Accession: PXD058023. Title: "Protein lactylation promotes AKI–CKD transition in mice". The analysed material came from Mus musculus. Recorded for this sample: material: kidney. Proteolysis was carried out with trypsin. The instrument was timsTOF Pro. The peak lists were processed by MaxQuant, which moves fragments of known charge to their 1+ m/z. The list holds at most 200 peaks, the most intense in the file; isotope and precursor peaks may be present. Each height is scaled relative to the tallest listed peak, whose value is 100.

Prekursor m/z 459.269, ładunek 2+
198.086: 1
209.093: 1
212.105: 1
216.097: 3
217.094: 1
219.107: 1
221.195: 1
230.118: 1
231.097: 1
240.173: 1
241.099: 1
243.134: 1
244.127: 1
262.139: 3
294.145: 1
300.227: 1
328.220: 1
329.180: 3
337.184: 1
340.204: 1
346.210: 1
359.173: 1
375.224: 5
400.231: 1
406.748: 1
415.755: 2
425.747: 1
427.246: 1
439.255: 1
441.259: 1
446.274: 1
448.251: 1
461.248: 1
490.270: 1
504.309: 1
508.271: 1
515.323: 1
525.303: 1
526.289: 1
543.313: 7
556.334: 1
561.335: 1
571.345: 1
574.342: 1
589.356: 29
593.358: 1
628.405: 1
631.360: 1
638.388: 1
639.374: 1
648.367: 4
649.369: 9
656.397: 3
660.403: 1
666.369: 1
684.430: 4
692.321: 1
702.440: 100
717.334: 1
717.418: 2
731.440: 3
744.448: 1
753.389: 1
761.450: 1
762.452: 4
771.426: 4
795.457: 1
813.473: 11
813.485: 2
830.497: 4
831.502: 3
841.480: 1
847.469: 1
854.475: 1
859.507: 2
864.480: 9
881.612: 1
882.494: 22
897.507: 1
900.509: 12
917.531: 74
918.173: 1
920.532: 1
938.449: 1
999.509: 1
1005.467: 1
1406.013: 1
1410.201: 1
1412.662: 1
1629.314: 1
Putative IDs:
1. SQLK[hydroxyisobutyryl]IDK [probable, 90%]
PTMs: hydroxyisobutyrylation on K4 | Monoisotopic mass: 916.5229 Da | Matched intensity: 74% | Bond coverage: 6 of 6 | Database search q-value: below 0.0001 | Source protein: Cytochrome b-c1 complex subunit 2, mitochondrial (Uqcrc2, Q9DB77) | Position in protein: 156-162 | Stretches of unproven order: none
What each peak is: 198.086 b2-H2O; 216.097 b2; 244.127 y2-H2O; 262.139 y2; 300.227 int(LK[hydroxyisobutyryl]-CO); 328.220 int(LK[hydroxyisobutyryl]); 329.180 b3; 375.224 y3; 406.748 y6-H2O^2; 415.755 y6^2; 525.303 b4-H2O; 526.289 b4-NH3; 543.313 b4; 556.334 int(LK[hydroxyisobutyryl]ID); 571.345 y4-H2O; 589.356 y4; 628.405 a5; 638.388 b5-H2O; 639.374 b5-NH3; 656.397 b5; 684.430 y5-H2O; 702.440 y5; 771.426 b6; 813.473 y6-NH3; 830.497 y6; 831.502 y6 isotope; 917.531 prec